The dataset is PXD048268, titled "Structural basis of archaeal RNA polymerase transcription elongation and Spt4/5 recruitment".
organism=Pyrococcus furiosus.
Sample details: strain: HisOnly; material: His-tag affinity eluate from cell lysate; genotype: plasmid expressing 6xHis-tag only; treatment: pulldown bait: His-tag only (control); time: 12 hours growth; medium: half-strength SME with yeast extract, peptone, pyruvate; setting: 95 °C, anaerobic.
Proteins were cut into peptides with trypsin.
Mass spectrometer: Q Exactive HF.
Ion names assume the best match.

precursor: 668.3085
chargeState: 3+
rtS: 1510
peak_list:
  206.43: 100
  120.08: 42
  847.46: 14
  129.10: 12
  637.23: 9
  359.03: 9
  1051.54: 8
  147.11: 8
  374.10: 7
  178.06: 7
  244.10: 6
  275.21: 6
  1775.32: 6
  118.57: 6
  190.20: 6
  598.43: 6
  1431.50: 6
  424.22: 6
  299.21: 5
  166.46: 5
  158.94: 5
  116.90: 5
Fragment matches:
| m/z | ion |
|---|---|
| 147.11 | y1 +K |
| 275.21 | y2 +K |
| 847.46 | y7 |
| 424.22 | y7++ |
| 1051.54 | y9 +GF |
| 637.23 | b5 |
| 129.10 | y1-H2O |
| 374.10 | b3-NH3 |
| 120.08 | Imm-F |
Possible sequences:
1. QM(+15.99)DM(+15.99)VVESGFSENEIKK, 0.90
Mods: oxidation on M2 and oxidation on M4
Calculated monoisotopic mass: 2001.9023 Da
Precursor error: +0.7 ppm
Organism: Pyrococcus furiosus
Residues the ladder does not order: Q1-V5, V6-S8, G9-F10, S11-I15